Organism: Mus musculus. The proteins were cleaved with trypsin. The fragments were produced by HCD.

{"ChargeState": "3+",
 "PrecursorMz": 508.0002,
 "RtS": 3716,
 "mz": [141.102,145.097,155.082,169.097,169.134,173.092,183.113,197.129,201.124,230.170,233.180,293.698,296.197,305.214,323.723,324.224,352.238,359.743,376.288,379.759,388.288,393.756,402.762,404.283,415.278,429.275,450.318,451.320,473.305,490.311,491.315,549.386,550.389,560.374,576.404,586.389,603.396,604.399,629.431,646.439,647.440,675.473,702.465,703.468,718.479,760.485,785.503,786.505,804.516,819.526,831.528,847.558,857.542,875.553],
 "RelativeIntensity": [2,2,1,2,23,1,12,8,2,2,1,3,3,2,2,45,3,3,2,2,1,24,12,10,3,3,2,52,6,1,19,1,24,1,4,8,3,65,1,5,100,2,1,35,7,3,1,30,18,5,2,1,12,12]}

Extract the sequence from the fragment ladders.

For the precursor at m/z 508.0002 in charge state 3+, the neutral mass is 1520.979 Da.

For the y series, read from the C-terminus and start from water plus a proton (19.018):
y1 451.320: +432.302 = K(+304.21)
y2 550.389: +99.069 = V
y3 647.440: +97.051 = P
y4 718.479: +71.039 = A
y5 819.526: +101.047 = T
Step from the final y ion to the whole peptide (MH+): 702.46 = a stretch that the mass alone does not identify

b ladder from the N-terminus, baseline proton = 1.007:
b1 404.283: +403.276 = V with the terminal +304.21
b2 491.315: +87.032 = S
b3 604.399: +113.084 = L/I
b4 703.468: +99.069 = V
b5 804.516: +101.048 = T
b6 875.553: +71.037 = A
The whole peptide (MH+ - H2O) lies 628.42 above the last b ion, matching a stretch that the mass alone does not identify

Result: [+304.2071]-VSLVTAPVK[+304.2071], 1520.979 Da (calculated). The ladders do not distinguish L from I.

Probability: 99%
Marked peaks: 141.102: int. AP-CO | 145.097: int. TA-CO | 155.082: int. TA-H2O | 169.097: int. AP | 169.134: int. PV-CO | 173.092: int. TA | 183.113: int. SL-H2O | 197.129: int. PV | 201.124: int. SL | 305.214: intact tag | 324.224: y3^2 | 359.743: y4^2 | 376.288: a1 | 404.283: b1 | 451.320: y1 | 473.305: b2-H2O | 491.315: b2 | 550.389: y2 | 576.404: a3 | 586.389: b3-H2O | 604.399: b3 | 629.431: y3-H2O | 647.440: y3 | 675.473: a4 | 703.468: b4 | 718.479: y4 | 786.505: b5-H2O | 804.516: b5 | 819.526: y5 | 847.558: a6 | 857.542: b6-H2O | 875.553: b6